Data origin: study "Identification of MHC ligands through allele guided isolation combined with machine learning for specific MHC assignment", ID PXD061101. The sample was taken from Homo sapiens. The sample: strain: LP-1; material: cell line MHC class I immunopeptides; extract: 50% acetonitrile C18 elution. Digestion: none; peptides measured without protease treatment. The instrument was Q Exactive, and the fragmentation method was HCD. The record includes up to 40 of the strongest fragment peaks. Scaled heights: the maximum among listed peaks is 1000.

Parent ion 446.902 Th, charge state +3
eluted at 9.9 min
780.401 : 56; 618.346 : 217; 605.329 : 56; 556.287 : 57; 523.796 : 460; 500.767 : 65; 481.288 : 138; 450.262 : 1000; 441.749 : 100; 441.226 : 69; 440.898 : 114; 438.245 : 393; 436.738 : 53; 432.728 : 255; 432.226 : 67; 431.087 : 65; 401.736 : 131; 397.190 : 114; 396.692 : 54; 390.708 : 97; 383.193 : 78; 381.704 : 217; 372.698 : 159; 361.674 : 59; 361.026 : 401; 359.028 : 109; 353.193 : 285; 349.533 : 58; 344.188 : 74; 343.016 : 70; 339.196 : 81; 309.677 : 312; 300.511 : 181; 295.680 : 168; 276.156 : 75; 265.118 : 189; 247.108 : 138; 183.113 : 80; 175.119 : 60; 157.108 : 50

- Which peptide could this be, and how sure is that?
  EYFPTKNRQR
Conf.: 0.99

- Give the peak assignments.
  [(175.119, "y1 +R"), (401.736, "y6²⁺"), (450.262, "y7²⁺ +P"), (300.511, "y7³⁺"), (523.796, "y8²⁺ +F"), (349.533, "y8³⁺"), (605.329, "y9²⁺ +Y"), (157.108, "y1-H2O"), (441.749, "y7-NH3²⁺"), (265.118, "a2"), (440.898, "p-H2O³⁺"), (441.226, "p-NH3³⁺")]